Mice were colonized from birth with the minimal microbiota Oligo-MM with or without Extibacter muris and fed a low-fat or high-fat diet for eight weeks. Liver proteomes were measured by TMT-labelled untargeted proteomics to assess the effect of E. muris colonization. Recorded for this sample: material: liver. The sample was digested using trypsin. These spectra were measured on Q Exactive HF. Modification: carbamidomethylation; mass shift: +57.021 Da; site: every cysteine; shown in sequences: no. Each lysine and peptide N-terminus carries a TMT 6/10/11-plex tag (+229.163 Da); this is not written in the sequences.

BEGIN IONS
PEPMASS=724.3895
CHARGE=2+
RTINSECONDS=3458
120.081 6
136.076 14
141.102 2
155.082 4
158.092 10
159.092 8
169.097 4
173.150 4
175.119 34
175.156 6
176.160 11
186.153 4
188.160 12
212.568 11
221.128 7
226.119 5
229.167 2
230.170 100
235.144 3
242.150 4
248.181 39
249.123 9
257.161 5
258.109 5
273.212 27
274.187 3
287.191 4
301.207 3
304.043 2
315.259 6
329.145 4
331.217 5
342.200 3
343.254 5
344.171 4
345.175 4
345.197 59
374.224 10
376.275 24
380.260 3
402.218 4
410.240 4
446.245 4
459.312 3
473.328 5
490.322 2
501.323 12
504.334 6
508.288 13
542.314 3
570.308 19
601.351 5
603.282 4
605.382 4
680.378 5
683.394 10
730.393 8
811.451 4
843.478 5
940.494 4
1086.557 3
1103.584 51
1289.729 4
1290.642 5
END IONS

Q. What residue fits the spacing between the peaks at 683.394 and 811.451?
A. Gap of 128.057 observed, consistent with residue mass 128.059 for glutamine (Q).

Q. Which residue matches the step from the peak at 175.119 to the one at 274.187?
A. The spacing of 99.068 matches valine (V), whose residue mass is 99.068.

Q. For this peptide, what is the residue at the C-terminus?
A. Arginine (R)

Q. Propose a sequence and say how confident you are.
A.
1) N[+0.9840]GPALQEAYVR (confident, 99%)

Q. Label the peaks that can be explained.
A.
immonium Y	136.076
y1-NH3+	158.092
y1+	175.119
int GPA	226.119
tag ion	230.170
y2-NH3+	257.161
y2+	274.187
int QEA	329.145
b1+	345.197
a2+	374.224
b2+	402.218
int PALQ	410.240
y4+	508.288
a4+	542.314
b4+	570.308
b5+	683.394
b6+	811.451
b7+	940.494
y10-NH3+	1086.557
y10+	1103.584

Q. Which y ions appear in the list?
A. y1, y2, y4 and y10.

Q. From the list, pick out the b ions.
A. b1, b2, b4, b5, b6 and b7.

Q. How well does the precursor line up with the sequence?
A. m/z calculated: 724.3908. Resulting error: -1.8 ppm.